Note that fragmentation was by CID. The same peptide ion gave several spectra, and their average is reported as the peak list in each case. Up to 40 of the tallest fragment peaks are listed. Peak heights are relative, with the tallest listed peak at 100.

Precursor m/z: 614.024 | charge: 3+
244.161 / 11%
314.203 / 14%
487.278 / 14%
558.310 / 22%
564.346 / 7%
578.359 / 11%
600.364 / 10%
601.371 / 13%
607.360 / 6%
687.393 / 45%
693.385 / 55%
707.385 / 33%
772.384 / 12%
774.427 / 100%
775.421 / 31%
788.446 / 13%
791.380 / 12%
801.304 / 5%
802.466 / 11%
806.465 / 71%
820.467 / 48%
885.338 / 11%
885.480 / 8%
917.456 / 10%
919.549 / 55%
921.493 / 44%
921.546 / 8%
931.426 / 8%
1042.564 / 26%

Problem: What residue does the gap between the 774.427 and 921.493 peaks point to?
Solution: The match is phenylalanine (F): gap 147.066, residue mass 147.068.

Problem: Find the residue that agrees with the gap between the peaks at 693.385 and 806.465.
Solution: The spacing of 113.080 matches leucine or isoleucine (L/I), whose residue mass is 113.084.

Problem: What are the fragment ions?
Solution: y2 +PK at 244.161, y4 +DK at 487.278, y5 +I at 600.364, y6 +S at 687.393, y7 +S at 774.427, y8 +F at 921.493, y12 2+ at 707.385, y14 2+ +LL at 820.467, b3 +TVL at 314.203, b5 +LH at 564.346, b6 +E at 693.385, b7 +I at 806.465, b8 +I at 919.549, b7-H2O at 788.446, y7 M+1 at 775.421

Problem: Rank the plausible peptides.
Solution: TVLLHEIIFSSIDKPK, 0.99

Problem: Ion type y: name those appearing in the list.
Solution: y2, y4, y5, y6, y7, y8, y12 and y14.

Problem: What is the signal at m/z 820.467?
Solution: The peak at m/z 820.467 is y14 2+: the last 14 residues (LLHEIIFSSIDKPK), charge 2+.

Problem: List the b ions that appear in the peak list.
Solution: b3, b5, b6, b7 and b8.